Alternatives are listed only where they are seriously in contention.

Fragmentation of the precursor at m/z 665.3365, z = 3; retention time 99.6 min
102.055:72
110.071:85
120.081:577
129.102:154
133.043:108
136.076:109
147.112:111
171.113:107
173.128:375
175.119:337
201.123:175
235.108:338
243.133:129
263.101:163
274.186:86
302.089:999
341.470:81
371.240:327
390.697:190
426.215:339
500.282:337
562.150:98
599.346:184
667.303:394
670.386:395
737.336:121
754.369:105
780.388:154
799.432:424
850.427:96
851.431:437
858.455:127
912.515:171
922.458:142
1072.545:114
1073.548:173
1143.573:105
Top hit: HTAEEVLAAC(cam)LEAVEPVR, probability 99%
Elemental formula: C85H140N24O29S | Monoisotopic mass: 1992.9939 Da | Mass error: -3.1 ppm | Explained intensity: 55% | Residues whose order the peaks leave open: H1-V6
Annotated peaks: 175.119 y1 | 274.186 y2 | 371.240 y3 | 500.282 y4 | 599.346 y5 | 670.386 y6 | 799.432 y7 | 912.515 y8 | 1072.545 y9 | 1143.573 y10 | 667.303 b6 | 780.388 b7 | 390.697 b7++ | 851.431 b8 | 426.215 b8++ | 922.458 b9 | 171.113 internal-AV | 243.133 internal-LE | 102.055 immonium E | 110.071 immonium H | 133.043 immonium C(cam)

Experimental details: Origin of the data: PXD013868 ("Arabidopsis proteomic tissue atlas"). Sample species: Arabidopsis thaliana. Conditions of this sample: strain: Columbia-0; genotype: wild type. Cleaved with trypsin. Run on Q Exactive HF, fragmented with HCD.